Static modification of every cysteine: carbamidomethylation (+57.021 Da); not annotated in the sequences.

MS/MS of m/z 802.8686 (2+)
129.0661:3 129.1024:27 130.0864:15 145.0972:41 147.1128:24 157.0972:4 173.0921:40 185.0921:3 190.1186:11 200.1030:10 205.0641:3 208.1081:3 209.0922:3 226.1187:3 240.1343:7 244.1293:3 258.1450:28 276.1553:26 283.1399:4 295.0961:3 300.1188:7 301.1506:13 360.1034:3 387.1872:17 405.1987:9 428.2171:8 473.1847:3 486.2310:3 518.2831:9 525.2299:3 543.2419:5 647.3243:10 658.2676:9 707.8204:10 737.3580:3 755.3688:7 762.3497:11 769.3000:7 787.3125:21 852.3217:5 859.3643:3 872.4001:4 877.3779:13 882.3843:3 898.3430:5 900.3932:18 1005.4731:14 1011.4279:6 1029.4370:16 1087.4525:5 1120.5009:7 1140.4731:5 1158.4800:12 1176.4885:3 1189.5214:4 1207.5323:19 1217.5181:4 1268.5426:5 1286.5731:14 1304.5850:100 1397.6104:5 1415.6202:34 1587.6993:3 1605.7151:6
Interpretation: TAQPSDKDDEIEEK
Estimated probability: 99%
Elemental formula: C65H105N17O30
Error: +0.8 ppm
Bond coverage: 12 of 13
Neutral mass: 1603.723 Da
Peak assignments:
129.0661 3 unknown
129.1024 27 y1-18
130.0864 15 y1-17
145.0972 41 a2
147.1128 24 y1
157.0972 4 int(PS-28)
173.0921 40 b2
185.0921 3 int(PS)
190.1186 11 unknown
200.1030 10 int(AQ)
205.0641 3 unknown
208.1081 3 unknown
209.0922 3 unknown
226.1187 3 int(QP)
240.1343 7 unknown
244.1293 3 int(DK)
258.1450 28 y2-18
276.1553 26 y2
283.1399 4 b3-18
295.0961 3 unknown
300.1188 7 int(PSD)
301.1506 13 b3
360.1034 3 int(DDE)
387.1872 17 y3-18
405.1987 9 y3
428.2171 8 int(PSDK)
473.1847 3 int(DDEI)
486.2310 3 unknown
518.2831 9 y4
525.2299 3 unknown
543.2419 5 int(PSDKD)
647.3243 10 y5
658.2676 9 int(PSDKDD)
707.8204 10 y12-18^2
737.3580 3 unknown
755.3688 7 unknown
762.3497 11 y6
769.3000 7 unknown
787.3125 21 unknown
852.3217 5 unknown
859.3643 3 y7-18
872.4001 4 unknown
877.3779 13 y7
882.3843 3 unknown
898.3430 5 unknown
900.3932 18 unknown
1005.4731 14 y8
1011.4279 6 unknown
1029.4370 16 unknown
1087.4525 5 b10
1120.5009 7 y9
1140.4731 5 unknown
1158.4800 12 unknown
1176.4885 3 unknown
1189.5214 4 y10-18
1207.5323 19 y10
1217.5181 4 unknown
1268.5426 5 unknown
1286.5731 14 y11-18
1304.5850 100 y11
1397.6104 5 unknown
1415.6202 34 y12-17
1587.6993 3 unknown
1605.7151 6 unknown

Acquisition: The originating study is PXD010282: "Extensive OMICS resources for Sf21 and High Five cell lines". Species in the dataset: Spodoptera frugiperda and Trichoplusia ni. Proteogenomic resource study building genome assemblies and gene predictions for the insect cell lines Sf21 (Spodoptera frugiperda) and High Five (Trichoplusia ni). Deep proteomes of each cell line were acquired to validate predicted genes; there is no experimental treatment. The sample: strain: Sf21; material: cells; extract: tryptic peptides, high pH reversed-phase prefractionated; method: MaxQuant Andromeda peak list, HCD FTMS. The proteins were cleaved with trypsin. Note that fragments of known charge are reported as if singly charged.